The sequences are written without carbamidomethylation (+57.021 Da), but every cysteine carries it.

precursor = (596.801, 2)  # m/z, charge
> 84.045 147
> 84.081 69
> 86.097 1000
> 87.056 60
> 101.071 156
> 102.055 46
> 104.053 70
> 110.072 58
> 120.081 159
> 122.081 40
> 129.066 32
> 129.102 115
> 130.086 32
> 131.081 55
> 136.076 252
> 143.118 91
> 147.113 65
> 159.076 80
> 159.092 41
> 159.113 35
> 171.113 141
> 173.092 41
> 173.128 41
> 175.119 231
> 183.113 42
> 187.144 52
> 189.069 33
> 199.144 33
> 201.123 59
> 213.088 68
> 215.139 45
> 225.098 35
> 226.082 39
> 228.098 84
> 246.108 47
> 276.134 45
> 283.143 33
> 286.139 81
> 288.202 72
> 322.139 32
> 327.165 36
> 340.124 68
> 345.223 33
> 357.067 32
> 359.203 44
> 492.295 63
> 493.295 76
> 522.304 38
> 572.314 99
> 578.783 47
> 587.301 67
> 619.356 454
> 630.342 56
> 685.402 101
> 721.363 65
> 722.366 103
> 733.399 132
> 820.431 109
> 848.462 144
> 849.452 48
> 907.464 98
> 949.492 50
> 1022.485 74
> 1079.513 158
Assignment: IGDSSNPSFLR
Confidence: 0.99
Other contenders: none close
Modified residues: none; Theoretical neutral mass: 1191.5884 Da; Bond coverage: 9 of 10; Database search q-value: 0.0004; Stretches of unproven order: S8-F9
Marked peaks: 86.097 = immonium L/I; 87.056 = immonium N; 120.081 = immonium F; 143.118 = a2; 171.113 = b2; 175.119 = y1; 286.139 = b3; 288.202 = y2; 522.304 = y4; 619.356 = y5; 733.399 = y6; 820.431 = y7; 907.464 = y8; 1022.485 = y9; 1079.513 = y10

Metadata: Taxonomy: Phormidium sp. OSCR. The sample: material: cell pellet; treatment: 13C-bicarbonate (2% 13C); setting: stirred photobioreactor, 16:8 h light:dark. enzyme=trypsin. Fragmentation by HCD; spectra measured on Q Exactive.